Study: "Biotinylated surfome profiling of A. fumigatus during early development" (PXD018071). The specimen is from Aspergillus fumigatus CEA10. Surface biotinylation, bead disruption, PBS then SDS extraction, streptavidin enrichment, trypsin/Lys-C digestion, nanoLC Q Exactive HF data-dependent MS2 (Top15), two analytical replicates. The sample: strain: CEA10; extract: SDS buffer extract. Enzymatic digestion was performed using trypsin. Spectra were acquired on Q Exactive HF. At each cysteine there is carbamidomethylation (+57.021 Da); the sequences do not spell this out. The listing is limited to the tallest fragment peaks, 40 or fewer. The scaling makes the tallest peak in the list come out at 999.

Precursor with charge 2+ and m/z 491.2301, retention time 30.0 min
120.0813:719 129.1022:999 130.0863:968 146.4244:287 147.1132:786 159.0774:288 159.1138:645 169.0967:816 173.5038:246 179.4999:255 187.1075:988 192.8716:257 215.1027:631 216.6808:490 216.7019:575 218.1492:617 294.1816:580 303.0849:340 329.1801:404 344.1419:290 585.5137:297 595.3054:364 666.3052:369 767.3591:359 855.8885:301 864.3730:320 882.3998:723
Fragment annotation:
y_1 +K: 147.1132
y_2 +A: 218.1492
y_6: 666.3052
y_7 +T: 767.3591
y_8 +D: 882.3998
b_2 +VD: 215.1027
y_1-H2O: 129.1022
y_1-NH3: 130.0863
y_3-H2O: 329.1801
y_8-H2O: 864.3730
a_2: 187.1075
int. TG: 159.0774
Imm-F: 120.0813
Likeliest peptide: VDTGDFEAK
Match confidence: 0.99
Other possibilities: none found
Formula: C42H64N10O17
Precursor mass error: +0.6 ppm
Backbone bonds with an ion: 5 of 8
Protein match: Uncharacterized protein (KXV57_000515, A0A8H4MRF6)
Precursor neutral mass: 980.446 Da